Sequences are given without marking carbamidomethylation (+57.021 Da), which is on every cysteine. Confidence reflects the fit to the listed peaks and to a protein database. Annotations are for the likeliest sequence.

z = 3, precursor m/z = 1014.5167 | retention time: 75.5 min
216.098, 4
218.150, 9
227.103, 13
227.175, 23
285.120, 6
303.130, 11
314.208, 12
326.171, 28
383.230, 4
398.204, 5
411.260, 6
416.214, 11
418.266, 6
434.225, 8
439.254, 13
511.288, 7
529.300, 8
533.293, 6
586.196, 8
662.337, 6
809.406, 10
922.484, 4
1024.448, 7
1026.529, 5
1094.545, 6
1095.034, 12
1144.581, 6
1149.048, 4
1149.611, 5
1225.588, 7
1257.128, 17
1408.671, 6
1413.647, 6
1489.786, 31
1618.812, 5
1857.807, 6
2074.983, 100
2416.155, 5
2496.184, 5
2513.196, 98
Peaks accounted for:
SQ internal: 216.10
y2: 218.15
PE internal: 227.10
b2: 227.18
SSQ-H2O internal: 285.12
SSQ internal: 303.13
b3: 314.21
PEV internal: 326.17
b4-H2O: 383.23
y4-H2O: 416.21
y4: 434.23
PEVL internal: 439.25
b5-H2O: 511.29
b5: 529.30
y5: 533.29
PDDEE internal: 586.20
y6: 662.34
y7: 809.41
y8: 922.48
y19(2+): 1094.55
y10: 1149.61
y22(2+): 1257.13
y13: 1489.79
y14: 1618.81
y18: 2074.98
y21: 2416.16
y22-NH3: 2496.18
y22: 2513.20
Likeliest peptide: LISSQPEVLPDDEEPKDNLLFEVTDAK, 99%
Chemical formula: C134H213N31O49
Monoisotopic mass: 3040.5128 Da
Explained intensity: 86%
Precursor neutral mass: 3040.528 Da

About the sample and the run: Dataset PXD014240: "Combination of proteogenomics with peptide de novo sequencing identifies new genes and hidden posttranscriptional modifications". The material is from Sordaria macrospora. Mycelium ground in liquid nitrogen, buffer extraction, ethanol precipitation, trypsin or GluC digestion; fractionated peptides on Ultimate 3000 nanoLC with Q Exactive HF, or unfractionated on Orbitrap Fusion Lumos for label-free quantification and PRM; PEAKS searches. Conditions of this sample: strain: R19027 (wild type); genotype: wild type; genome: PRJNA391581; material: mycelium; time: 7 days; medium: BMM liquid medium; method: trypsin digestion, pH 8. Cleaved with trypsin.